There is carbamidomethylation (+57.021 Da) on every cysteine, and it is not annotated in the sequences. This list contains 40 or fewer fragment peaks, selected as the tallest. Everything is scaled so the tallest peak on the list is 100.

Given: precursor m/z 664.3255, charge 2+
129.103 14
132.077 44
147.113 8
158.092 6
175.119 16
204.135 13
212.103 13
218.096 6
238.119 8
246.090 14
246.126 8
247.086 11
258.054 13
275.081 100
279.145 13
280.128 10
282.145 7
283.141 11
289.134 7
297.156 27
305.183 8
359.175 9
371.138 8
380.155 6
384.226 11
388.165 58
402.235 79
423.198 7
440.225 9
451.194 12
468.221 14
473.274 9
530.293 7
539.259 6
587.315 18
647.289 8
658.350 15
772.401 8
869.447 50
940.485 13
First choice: NCLAPNAGGAPTGK
Certainty: 99%
Modified residues: only the fixed ones | Formula: C54H90N18O19S | Calculated monoisotopic mass: 1326.6350 Da | Matched intensity: 68% | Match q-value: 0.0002 | Protein match: Superoxide dismutase (sodB, B4EWM7) | Residues: 79-92 | Species: Proteus mirabilis | Precursor neutral mass: 1326.636 Da
Fragment matches:
129.103 14 y1-H2O
132.077 44 ?
147.113 8 y1
158.092 6 ?
175.119 16 ?
204.135 13 y2
212.103 13 internal PN
218.096 6 ?
238.119 8 ?
246.090 14 ?
246.126 8 ?
247.086 11 a2
258.054 13 b2-NH3
275.081 100 b2
279.145 13 ?
280.128 10 ?
282.145 7 ?
283.141 11 internal APN
289.134 7 ?
297.156 27 ?
305.183 8 y3
359.175 9 ?
371.138 8 b3-NH3
380.155 6 ?
384.226 11 y4-H2O
388.165 58 b3
402.235 79 y4
423.198 7 ?
440.225 9 ?
451.194 12 ?
468.221 14 internal PNAGGA
473.274 9 y5
530.293 7 y6
539.259 6 ?
587.315 18 y7
647.289 8 ?
658.350 15 y8
772.401 8 y9
869.447 50 y10
940.485 13 y11

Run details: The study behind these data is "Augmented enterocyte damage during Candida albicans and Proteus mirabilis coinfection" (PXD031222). The study's record names Candida albicans and Proteus mirabilis HI4320. Conditions of this sample: strain: HI4320; medium: KBM cell culture medium; treatment: none (unconditioned medium); time: 5 h. The peptides result from digestion with trypsin. Spectrometer: Q Exactive HF.